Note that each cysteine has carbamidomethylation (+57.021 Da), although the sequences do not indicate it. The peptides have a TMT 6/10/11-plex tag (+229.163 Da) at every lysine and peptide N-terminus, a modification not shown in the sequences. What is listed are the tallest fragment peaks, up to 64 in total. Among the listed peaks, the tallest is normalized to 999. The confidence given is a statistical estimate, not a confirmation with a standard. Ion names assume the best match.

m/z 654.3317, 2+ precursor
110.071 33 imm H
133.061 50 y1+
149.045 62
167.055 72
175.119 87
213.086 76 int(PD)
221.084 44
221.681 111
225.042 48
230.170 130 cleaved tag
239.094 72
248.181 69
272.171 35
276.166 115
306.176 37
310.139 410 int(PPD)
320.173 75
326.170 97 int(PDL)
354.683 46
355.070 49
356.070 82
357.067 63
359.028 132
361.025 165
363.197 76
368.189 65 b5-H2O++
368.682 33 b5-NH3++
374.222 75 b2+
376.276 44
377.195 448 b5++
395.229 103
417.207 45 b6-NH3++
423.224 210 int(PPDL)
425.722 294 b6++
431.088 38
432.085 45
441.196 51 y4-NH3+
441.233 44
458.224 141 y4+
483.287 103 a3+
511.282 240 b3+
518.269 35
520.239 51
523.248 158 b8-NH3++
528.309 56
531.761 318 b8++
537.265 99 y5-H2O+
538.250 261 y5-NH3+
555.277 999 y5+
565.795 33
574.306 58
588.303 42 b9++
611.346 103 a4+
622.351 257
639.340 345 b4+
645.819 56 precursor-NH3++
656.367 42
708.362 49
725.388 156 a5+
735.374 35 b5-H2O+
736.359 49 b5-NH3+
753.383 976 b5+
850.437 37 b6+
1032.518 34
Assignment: GSHQNPPDLN (0.99)
Chemical formula: C52[13C]4H87N16[15N]O19
Explained intensity: 72%
Bonds covered: 7 of 9
Observed mass: 1306.649 Da
Order not shown by the fragments: G1-S2, P7-D8

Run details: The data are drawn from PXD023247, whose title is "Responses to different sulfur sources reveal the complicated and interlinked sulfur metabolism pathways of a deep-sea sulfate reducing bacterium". Taxonomy: Oceanidesulfovibrio marinus. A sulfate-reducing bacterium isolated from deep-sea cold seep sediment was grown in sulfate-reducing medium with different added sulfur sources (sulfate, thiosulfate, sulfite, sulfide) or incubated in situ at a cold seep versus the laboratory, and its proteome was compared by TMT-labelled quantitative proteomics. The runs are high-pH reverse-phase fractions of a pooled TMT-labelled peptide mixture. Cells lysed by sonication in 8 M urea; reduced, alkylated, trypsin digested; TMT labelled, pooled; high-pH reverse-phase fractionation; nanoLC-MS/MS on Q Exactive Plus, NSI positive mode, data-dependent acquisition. Sample conditions: run type: fraction series; strain: CS1; material: cells. Digestion: trypsin. Recorded with HCD fragmentation (instrument: Q Exactive Plus).